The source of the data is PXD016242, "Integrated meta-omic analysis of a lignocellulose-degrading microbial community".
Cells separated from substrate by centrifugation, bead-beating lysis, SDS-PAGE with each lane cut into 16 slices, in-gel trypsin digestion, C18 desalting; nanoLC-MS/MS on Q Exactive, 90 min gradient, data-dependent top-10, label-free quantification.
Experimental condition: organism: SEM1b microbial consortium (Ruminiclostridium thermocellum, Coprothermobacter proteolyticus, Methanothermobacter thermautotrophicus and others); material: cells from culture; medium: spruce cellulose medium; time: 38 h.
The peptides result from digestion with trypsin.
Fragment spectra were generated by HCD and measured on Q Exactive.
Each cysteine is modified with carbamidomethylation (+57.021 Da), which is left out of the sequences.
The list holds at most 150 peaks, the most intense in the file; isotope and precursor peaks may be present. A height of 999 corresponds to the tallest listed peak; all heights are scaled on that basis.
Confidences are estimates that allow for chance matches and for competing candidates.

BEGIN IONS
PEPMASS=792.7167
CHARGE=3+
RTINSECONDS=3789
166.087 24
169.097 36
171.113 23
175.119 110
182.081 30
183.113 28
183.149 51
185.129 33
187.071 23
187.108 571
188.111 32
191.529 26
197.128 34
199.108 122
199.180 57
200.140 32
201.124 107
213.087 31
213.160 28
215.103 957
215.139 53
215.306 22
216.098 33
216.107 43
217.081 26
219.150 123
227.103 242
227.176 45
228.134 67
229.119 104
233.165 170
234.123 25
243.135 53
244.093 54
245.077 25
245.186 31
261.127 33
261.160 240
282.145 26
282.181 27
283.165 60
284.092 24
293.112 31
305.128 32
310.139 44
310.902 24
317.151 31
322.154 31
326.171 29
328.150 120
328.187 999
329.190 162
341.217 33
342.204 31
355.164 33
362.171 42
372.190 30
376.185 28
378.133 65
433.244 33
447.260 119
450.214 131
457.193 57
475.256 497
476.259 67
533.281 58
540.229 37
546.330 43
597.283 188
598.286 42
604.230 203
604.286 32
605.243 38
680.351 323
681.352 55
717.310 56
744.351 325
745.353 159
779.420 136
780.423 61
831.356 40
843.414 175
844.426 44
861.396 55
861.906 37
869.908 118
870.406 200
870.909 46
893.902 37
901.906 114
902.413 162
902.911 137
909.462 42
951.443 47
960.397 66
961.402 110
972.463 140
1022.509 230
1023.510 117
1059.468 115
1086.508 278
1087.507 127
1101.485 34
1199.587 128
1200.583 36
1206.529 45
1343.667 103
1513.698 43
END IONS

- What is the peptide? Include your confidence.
  DVLFVPETEM[+15.9949]INEVFFQM[+15.9949]R
Confidence: 0.99

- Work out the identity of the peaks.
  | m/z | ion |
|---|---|
| 175.119 | y1 |
| 187.108 | a2 |
| 188.111 | a2+i |
| 197.128 | int. VP |
| 199.108 | int. PE-CO |
| 200.140 | int. IN-CO |
| 201.124 | int. EV-CO |
| 213.160 | int. VL |
| 215.103 | b2 |
| 216.098 | int. NE-CO |
| 227.103 | int. PE |
| 228.134 | int. IN |
| 229.119 | int. EV |
| 233.165 | int. LF-CO |
| 244.093 | int. NE |
| 261.127 | int. M[+15.9949]I |
| 261.160 | int. LF |
| 305.128 | y2-NH3 |
| 310.139 | int. PET-H2O |
| 322.154 | y2 |
| 326.171 | int. VPE |
| 328.150 | int. PET |
| 328.187 | b3 |
| 329.190 | b3+i |
| 376.185 | int. EVF |
| 378.133 | int. TEM[+15.9949] |
| 447.260 | a4 |
| 450.214 | y3 |
| 457.193 | int. PETE |
| 475.256 | b4 |
| 476.259 | b4+i |
| 533.281 | y4-CH4SO |
| 597.283 | y4 |
| 598.286 | y4+i |
| 604.230 | int. PETEM[+15.9949] |
| 680.351 | y5-CH4SO |
| 681.352 | y5-CH4SO+i |
| 717.310 | int. PETEM[+15.9949]I |
| 744.351 | y5 |
| 745.353 | y5+i |
| 779.420 | y6-CH4SO |
| 780.423 | y6-CH4SO+i |
| 843.414 | y6 |
| 869.908 | y14-CH4SO(2+) |
| 870.406 | y14-CH4SO(2+)+i |
| 870.909 | y14-CH4SO(2+)+2i |
| 901.906 | y14(2+) |
| 902.413 | y14(2+)+i |
| 902.911 | y14(2+)+2i |
| 951.443 | y15(2+) |
| 972.463 | y7 |
| 1022.509 | y8-CH4SO |
| 1023.510 | y8-CH4SO+i |
| 1086.508 | y8 |
| 1087.507 | y8+i |
| 1199.587 | y9 |
| 1200.583 | y9+i |